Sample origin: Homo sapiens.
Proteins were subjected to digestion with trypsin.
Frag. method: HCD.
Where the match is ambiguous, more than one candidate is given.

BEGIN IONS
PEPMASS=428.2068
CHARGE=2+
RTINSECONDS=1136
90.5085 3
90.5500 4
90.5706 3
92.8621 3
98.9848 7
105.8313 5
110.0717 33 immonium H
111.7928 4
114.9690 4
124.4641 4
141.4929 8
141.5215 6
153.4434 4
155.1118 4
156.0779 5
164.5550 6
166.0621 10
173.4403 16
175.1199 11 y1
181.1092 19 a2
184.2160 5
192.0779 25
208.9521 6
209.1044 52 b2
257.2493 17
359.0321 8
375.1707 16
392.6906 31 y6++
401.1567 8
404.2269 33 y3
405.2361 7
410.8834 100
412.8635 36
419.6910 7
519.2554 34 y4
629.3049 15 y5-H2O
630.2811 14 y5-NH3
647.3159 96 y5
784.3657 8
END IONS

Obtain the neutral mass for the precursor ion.
Take the m/z, subtract 1.00728, multiply what remains by 2, and you get 854.399 Da.

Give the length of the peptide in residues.
A total of 7 residues.

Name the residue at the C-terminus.
Arginine, written R.

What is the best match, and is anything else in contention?
AHQDTQR
Assignment confidence: high
Competing matches: none in contention

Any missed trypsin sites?
There are none.

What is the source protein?
Catenin beta-1 (CTNNB1, P35222), residues 543 to 549.

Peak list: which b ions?
b2.